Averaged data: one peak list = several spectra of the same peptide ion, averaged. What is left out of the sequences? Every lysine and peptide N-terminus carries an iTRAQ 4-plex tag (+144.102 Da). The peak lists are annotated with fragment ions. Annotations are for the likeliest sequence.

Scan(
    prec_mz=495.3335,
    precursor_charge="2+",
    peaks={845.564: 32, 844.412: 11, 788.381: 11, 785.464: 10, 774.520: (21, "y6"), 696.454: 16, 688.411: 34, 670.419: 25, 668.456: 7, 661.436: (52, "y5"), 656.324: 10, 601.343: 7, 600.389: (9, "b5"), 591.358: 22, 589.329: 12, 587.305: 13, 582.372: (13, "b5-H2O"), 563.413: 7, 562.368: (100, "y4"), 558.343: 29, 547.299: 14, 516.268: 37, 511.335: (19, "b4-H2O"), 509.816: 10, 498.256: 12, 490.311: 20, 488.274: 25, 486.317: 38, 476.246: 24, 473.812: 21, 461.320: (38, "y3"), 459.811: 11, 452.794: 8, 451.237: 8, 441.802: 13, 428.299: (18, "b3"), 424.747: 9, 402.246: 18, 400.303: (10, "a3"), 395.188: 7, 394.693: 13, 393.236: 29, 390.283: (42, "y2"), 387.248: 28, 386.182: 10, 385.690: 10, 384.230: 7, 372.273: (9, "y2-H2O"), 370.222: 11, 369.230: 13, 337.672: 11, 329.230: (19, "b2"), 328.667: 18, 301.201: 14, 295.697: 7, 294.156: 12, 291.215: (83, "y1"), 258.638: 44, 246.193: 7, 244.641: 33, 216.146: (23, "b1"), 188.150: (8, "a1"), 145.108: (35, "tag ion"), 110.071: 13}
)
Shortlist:
1. AIVTAVK: firm
Elemental formula: C40[13C]6H84N10[15N]2O11 | Intensity explained: 38% | Residues the ladder does not order: none

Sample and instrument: In terms of species, the sample is from Plasmodium falciparum. Fragmentation used: HCD.